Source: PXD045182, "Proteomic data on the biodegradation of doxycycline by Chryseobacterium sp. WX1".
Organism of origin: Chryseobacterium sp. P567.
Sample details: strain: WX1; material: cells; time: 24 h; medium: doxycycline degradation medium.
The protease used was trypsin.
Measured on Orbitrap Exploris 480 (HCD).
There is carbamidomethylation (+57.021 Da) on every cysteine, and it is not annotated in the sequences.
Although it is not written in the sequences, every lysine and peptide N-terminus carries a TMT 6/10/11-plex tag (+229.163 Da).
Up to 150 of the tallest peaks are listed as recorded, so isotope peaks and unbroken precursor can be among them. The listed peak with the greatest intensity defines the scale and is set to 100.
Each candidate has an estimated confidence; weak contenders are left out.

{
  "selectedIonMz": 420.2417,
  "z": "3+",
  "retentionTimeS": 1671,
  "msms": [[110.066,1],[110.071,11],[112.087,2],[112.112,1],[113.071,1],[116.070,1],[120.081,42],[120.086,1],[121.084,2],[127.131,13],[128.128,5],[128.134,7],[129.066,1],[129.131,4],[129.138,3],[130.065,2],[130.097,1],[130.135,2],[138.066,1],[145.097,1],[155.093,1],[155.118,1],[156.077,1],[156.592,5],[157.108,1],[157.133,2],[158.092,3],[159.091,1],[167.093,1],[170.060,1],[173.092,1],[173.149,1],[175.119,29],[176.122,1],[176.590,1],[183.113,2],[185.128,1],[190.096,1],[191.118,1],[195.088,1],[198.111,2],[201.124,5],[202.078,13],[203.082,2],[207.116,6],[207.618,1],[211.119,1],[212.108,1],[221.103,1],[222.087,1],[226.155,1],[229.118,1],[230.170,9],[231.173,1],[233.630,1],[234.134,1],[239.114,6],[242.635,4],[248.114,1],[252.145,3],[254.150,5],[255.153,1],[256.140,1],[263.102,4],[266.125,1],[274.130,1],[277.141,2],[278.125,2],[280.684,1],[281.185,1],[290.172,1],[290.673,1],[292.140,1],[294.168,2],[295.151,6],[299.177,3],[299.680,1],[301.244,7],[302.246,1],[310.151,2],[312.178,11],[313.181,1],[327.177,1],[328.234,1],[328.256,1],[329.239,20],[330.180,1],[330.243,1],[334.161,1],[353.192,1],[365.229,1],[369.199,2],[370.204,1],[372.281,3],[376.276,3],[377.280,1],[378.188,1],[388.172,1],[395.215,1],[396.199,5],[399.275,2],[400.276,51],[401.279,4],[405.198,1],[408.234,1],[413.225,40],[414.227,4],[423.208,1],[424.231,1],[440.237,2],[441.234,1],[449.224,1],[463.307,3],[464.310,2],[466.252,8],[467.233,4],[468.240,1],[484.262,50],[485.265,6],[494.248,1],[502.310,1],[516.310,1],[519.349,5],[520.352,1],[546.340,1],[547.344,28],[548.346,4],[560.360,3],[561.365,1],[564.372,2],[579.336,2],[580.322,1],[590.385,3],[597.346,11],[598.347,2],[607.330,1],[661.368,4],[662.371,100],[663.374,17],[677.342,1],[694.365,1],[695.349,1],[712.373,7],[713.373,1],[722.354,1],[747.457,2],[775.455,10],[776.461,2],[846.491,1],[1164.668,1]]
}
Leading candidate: VAFDLATHR, 0.99
Modified residues: only the fixed ones
Calculated monoisotopic mass: 1257.7033 Da
Explained intensity: 86%
Backbone bonds with an ion: 8 of 8
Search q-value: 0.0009
Termini: one end was not made by the enzyme
Order taken from the database: none
Peak assignments:
110.071	H immonium
112.087	R-NH3 immonium
120.081	F immonium
121.084	F immonium 13C
127.131	reporter
128.128	reporter
128.134	reporter
129.131	reporter
129.138	reporter
130.135	reporter
145.097	internal AT-CO
156.592	y(2)²⁺
157.108	y(1)-H2O
157.133	internal LA-CO
158.092	y(1)-NH3
173.092	internal AT
175.119	y(1)
176.122	y(1) 13C
185.128	internal LA
198.111	y(3)-H2O²⁺
201.124	internal DL-CO
207.116	y(3)²⁺
207.618	y(3)²⁺ 13C
211.119	internal TH-CO
221.103	internal TH-H2O
229.118	internal DL
230.170	tag ion
231.173	tag ion 13C
233.630	y(4)-H2O²⁺
234.134	y(4)-H2O²⁺ 13C
239.114	internal TH
242.635	y(4)²⁺
263.102	internal FD
290.172	y(5)-H2O²⁺
290.673	y(5)-H2O²⁺ 13C
292.140	internal ATH-H2O
294.168	y(2)-H2O
295.151	y(2)-NH3
299.177	y(5)²⁺
299.680	y(5)²⁺ 13C
301.244	a(1)
302.246	a(1) 13C
310.151	internal ATH
312.178	y(2)
313.181	y(2) 13C
329.239	b(1)
330.243	b(1) 13C
372.281	a(2)
395.215	y(3)-H2O
396.199	y(3)-NH3
400.276	b(2)
401.279	b(2) 13C
413.225	y(3)
414.227	y(3) 13C
466.252	y(4)-H2O
467.233	y(4)-NH3
468.240	y(4)-NH3 13C
484.262	y(4)
485.265	y(4) 13C
519.349	a(3)
520.352	a(3) 13C
547.344	b(3)
548.346	b(3) 13C
579.336	y(5)-H2O
580.322	y(5)-NH3
597.346	y(5)
598.347	y(5) 13C
662.371	b(4)
663.374	b(4) 13C
694.365	y(6)-H2O
695.349	y(6)-NH3
712.373	y(6)
713.373	y(6) 13C
747.457	a(5)
775.455	b(5)
776.461	b(5) 13C
846.491	b(6)